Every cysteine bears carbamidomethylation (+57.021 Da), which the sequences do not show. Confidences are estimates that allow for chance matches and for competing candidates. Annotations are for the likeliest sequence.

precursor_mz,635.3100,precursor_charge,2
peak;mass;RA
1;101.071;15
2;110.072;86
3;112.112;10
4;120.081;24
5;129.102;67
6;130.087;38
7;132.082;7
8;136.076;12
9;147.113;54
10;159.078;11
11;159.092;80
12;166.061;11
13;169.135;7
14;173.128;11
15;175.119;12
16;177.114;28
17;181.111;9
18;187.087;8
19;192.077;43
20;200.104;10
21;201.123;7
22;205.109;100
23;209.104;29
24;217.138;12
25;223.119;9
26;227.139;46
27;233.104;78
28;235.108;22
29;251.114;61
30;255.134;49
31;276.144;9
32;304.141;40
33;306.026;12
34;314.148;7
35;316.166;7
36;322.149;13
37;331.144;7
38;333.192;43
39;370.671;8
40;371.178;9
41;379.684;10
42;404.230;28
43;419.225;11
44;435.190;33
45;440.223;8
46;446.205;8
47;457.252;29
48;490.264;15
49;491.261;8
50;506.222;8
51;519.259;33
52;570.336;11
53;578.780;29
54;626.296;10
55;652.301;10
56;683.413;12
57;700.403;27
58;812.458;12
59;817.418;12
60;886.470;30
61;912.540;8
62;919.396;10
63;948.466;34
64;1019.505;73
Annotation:
147.113,y1
333.192,y2
404.230,y3
519.259,y4
817.418,y7
948.466,y8
1019.505,y9
578.780,y10++
251.114,b2
322.149,b3
129.102,y1-H2O
130.087,y1-NH3
316.166,y2-NH3
233.104,b2-H2O
304.141,b3-H2O
506.222,b5-H2O
919.396,b9-H2O
223.119,a2
626.296,parent-H2O++
181.111,int(HA-CO)
200.104,int(AQ)
209.104,int(HA)
331.144,int(MAQ)
101.071,immonium Q
110.072,immonium H
159.092,immonium W
Leading candidate: (ac)-AHAMAQVDAWK [80%]; else something else [20%]
Precursor neutral mass: 1268.605 Da

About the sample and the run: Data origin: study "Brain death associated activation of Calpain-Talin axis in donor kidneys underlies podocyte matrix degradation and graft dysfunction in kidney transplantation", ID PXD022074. In terms of species, the sample is from Homo sapiens. Sample details: run type: fraction series; material: kidney cortex biopsy, pooled; fraction: gel slice 15. Proteolysis: trypsin. Acquisition instrument: Q Exactive HF.